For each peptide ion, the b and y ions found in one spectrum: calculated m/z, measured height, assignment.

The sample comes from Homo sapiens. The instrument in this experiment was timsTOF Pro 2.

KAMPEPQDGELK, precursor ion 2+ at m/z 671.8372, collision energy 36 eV
<peaks>
{331.180, 999} <b(3)>
{446.261, 529} <y(4)>
{557.275, 819} <b(5)>
{786.399, 759} <y(7)>
{897.413, 210} <b(8)>
{915.442, 629} <y(8)>
{1012.495, 789} <y(9)>
{1083.478, 330} <b(10)>
{1143.535, 659} <y(10)>
{1196.562, 689} <b(11)>
{1214.572, 569} <y(11)>
</peaks>

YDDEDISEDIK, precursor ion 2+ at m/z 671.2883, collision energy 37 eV
<peaks>
{260.197, 130} <y(2)>
{279.098, 110} <b(2)>
{375.224, 130} <y(3)>
{394.124, 217} <b(3)>
{504.266, 153} <y(4)>
{523.167, 136} <b(4)>
{591.298, 999} <y(5)>
{638.194, 338} <b(5)>
{704.383, 113} <y(6)>
{751.278, 153} <b(6)>
{819.409, 401} <y(7)>
{948.452, 153} <y(8)>
{1063.479, 341} <y(9)>
{1082.380, 162} <b(9)>
{1178.506, 274} <y(10)>
</peaks>

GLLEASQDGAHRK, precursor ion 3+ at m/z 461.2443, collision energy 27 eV
<peaks>
{256.159, 478} <y(4)^2>
{303.214, 284} <y(2)>
{440.273, 344} <y(3)>
{449.728, 577} <y(8)^2>
{485.247, 435} <y(9)^2>
{549.768, 999} <y(10)^2>
{568.331, 443} <y(5)>
{606.310, 685} <y(11)^2>
{683.358, 487} <y(6)>
{811.417, 388} <y(7)>
{898.449, 319} <y(8)>
{969.486, 202} <y(9)>
</peaks>

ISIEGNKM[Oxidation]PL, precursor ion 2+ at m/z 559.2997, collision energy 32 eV
<peaks>
{229.155, 434} <y(2)>
{314.207, 356} <b(3)>
{376.190, 581} <y(3)>
{443.250, 999} <b(4)>
{500.271, 318} <b(5)>
{504.285, 883} <y(4)>
{618.328, 480} <y(5)>
{675.349, 434} <y(6)>
{742.409, 503} <b(7)>
{804.392, 325} <y(7)>
{889.445, 302} <b(8)>
{917.476, 441} <y(8)>
{1004.508, 279} <y(9)>
</peaks>

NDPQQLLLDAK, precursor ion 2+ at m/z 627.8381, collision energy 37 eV
<peaks>
{218.150, 937} <y(2)>
{333.177, 999} <y(3)>
{446.261, 488} <y(4)>
{455.188, 364} <b(4)>
{559.345, 658} <y(5)>
{583.247, 441} <b(5)>
{672.429, 519} <y(6)>
{800.488, 720} <y(7)>
{928.546, 480} <y(8)>
{1025.599, 70} <y(9)>
</peaks>

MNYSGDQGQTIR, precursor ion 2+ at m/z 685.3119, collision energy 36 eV
<peaks>
{389.251, 999} <y(3)>
{496.186, 632} <b(4)>
{574.331, 521} <y(5)>
{702.389, 617} <y(6)>
{817.416, 353} <y(7)>
{874.438, 536} <y(8)>
{961.470, 558} <y(9)>
{1124.533, 500} <y(10)>
{1238.576, 257} <y(11)>
</peaks>

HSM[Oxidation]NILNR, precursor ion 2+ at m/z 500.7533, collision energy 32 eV
<peaks>
{225.098, 314} <b(2)>
{402.246, 662} <y(3)>
{486.177, 399} <b(4)>
{515.330, 471} <y(4)>
{599.261, 410} <b(5)>
{629.373, 303} <y(5)>
{712.345, 399} <b(6)>
{776.408, 500} <y(6)>
{863.440, 999} <y(7)>
</peaks>

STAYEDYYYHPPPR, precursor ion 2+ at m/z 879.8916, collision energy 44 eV
<peaks>
{260.124, 659} <b(3)>
{369.224, 814} <y(3)>
{423.187, 352} <b(4)>
{466.277, 999} <y(4)>
{552.230, 410} <b(5)>
{603.336, 410} <y(5)>
{667.257, 323} <b(6)>
{766.399, 323} <y(6)>
{830.320, 277} <b(7)>
{929.463, 347} <y(7)>
{993.384, 410} <b(8)>
{1092.526, 289} <y(8)>
{1156.447, 196} <b(9)>
{1207.553, 364} <y(9)>
{1293.506, 179} <b(10)>
{1336.596, 323} <y(10)>
{1390.559, 133} <b(11)>
{1487.611, 375} <b(12)>
{1499.659, 231} <y(11)>
{1570.696, 277} <y(12)>
</peaks>

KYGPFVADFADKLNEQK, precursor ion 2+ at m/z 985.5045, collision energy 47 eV
<peaks>
{275.171, 787} <y(2)>
{631.341, 939} <y(5)>
{692.377, 923} <b(6)>
{759.436, 999} <y(6)>
{763.414, 833} <b(7)>
{874.463, 515} <y(7)>
{878.441, 515} <b(8)>
{945.500, 454} <y(8)>
{1025.509, 757} <b(9)>
{1092.568, 394} <y(9)>
{1207.595, 802} <y(10)>
</peaks>

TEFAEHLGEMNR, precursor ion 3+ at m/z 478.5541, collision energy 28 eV
<peaks>
{289.162, 660} <y(2)>
{420.202, 348} <y(3)>
{428.708, 871} <y(7)^2>
{528.748, 898} <y(9)^2>
{549.245, 431} <y(4)>
{602.282, 999} <y(10)^2>
{606.266, 669} <y(5)>
{666.804, 843} <y(11)^2>
{719.350, 724} <y(6)>
{856.409, 641} <y(7)>
{985.452, 431} <y(8)>
{1056.489, 504} <y(9)>
</peaks>

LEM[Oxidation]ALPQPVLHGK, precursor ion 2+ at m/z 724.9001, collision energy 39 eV
<peaks>
{341.193, 386} <y(3)>
{390.169, 251} <b(3)>
{461.206, 350} <b(4)>
{553.346, 327} <y(5)>
{574.291, 286} <b(5)>
{650.398, 450} <y(6)>
{875.510, 999} <y(8)>
{988.594, 275} <y(9)>
{1059.631, 146} <y(10)>
{1335.709, 111} <y(12)>
</peaks>

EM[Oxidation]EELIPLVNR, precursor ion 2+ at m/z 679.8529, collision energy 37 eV
<peaks>
{388.230, 204} <y(3)>
{501.314, 407} <y(4)>
{535.170, 388} <b(4)>
{598.367, 999} <y(5)>
{648.255, 420} <b(5)>
{711.451, 484} <y(6)>
{761.339, 57} <b(6)>
{824.535, 325} <y(7)>
{953.578, 636} <y(8)>
{1082.620, 197} <y(9)>
</peaks>

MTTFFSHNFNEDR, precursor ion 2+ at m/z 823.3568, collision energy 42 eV
<peaks>
{334.143, 844} <b(3)>
{419.188, 321} <y(3)>
{481.212, 464} <b(4)>
{680.300, 155} <y(5)>
{794.343, 523} <y(6)>
{852.371, 630} <b(7)>
{931.402, 297} <y(7)>
{966.414, 226} <b(8)>
{1018.434, 999} <y(8)>
{1165.502, 511} <y(9)>
{1356.568, 440} <b(11)>
</peaks>